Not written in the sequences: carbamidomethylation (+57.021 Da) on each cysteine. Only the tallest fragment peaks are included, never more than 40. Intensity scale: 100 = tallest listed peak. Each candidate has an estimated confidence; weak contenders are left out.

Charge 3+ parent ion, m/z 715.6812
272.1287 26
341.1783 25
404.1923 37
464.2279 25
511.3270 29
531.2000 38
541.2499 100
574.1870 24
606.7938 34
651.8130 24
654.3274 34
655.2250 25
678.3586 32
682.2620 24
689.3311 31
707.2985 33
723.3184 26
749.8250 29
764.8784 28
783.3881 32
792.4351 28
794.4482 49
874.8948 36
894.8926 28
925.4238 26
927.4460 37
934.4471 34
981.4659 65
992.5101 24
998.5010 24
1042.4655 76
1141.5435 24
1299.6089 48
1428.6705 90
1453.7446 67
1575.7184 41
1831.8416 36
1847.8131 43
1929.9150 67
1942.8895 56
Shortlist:
1. ALLTGNFESAVDLCLHDNR: 99%
Modified residues: only the fixed ones; Chemical formula: C91H145N27O31S; Mass error: -4.8 ppm; Explained intensity: 41%; Protein: Protein transport protein Sec31A (Sec31a, Q3UPL0); Position in protein: 575-593
Assignments: 404.1923 is y_3+, 541.2499 is y_4+, 654.3274 is y_5+, 927.4460 is y_7+, 464.2279 is y_7++, 1042.4655 is y_8+, 1141.5435 is y_9+, 606.7938 is y_10++, 1299.6089 is y_11+, 1428.6705 is y_12+, 1575.7184 is y_13+, 1847.8131 is y_16+, 1942.8895 is y_17-H2O+

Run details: The sample derives from Mus musculus. The sample: material: sperm from caudal epididymis; time: 8 weeks old; multiplexed genotypes: Tmem232 knockout and wild type. Digestion was done with trypsin. Note that the instrument was timsTOF Pro. The software merged each recognised isotope cluster into one peak at charge 1.